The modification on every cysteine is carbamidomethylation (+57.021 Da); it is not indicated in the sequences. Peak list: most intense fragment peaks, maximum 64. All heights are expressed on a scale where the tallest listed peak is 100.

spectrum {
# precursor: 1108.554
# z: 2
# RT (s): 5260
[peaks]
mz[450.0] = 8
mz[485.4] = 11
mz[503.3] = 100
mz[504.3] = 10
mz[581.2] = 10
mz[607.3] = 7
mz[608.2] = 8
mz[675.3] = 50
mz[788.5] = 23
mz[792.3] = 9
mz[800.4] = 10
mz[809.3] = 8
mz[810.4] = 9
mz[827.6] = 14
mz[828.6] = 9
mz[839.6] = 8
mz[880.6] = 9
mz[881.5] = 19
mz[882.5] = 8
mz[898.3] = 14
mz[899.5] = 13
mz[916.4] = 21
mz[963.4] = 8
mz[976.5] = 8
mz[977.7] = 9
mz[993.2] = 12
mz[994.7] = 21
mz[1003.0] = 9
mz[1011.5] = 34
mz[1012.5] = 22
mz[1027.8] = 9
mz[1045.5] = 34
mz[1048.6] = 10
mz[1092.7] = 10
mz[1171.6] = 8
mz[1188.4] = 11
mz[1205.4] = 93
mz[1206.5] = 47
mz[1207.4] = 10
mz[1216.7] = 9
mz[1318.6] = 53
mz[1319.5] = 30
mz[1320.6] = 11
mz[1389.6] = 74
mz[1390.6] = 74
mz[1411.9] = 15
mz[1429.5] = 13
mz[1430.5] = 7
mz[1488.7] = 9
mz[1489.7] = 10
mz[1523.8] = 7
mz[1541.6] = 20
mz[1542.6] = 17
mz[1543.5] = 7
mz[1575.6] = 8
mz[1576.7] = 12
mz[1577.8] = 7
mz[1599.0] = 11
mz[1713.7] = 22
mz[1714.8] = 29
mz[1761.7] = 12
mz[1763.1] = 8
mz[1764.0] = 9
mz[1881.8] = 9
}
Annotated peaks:
- y5, 503.3
- y5 13C, 504.3
- y7, 675.3
- y8 or y15^2+, 788.5
- b8-H2O, 809.3
- b8-NH3, 810.4
- b9-NH3 or y17^2+, 881.5
- b9, 898.3
- y9, 916.4
- b10, 1011.5
- b10 13C, 1012.5
- y10, 1045.5
- b11, 1171.6
- y11-NH3, 1188.4
- y11, 1205.4
- y11 13C, 1206.5
- y12, 1318.6
- y12 13C, 1319.5
- y13, 1389.6
- y13 13C, 1390.6
- y14, 1488.7
- y14 13C, 1489.7
- b14-H2O, 1523.8
- b14, 1541.6
- b14 13C, 1542.6
- y15, 1575.6
- b15, 1599.0
- b16, 1713.7
- b16 13C, 1714.8
- y17, 1761.7
- b18, 1881.8
Possible identities:
- LVNQGESVAICEQIGDPATSK | firm
Modifications: only the fixed ones; Formula: C92H154N26O35S; Calculated monoisotopic mass: 2215.0791 Da; Bonds covered: 12 of 20; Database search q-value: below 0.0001; Source protein: DNA mismatch repair protein MutS (mutS, Q9S6P8); Organism: Escherichia coli

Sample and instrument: This one is from Escherichia coli. Experimental condition: material: cells. Digestion enzyme: trypsin. Precursors were fragmented using CID; instrument: LTQ Orbitrap Elite. Fragment tolerance: 0.5 m/z.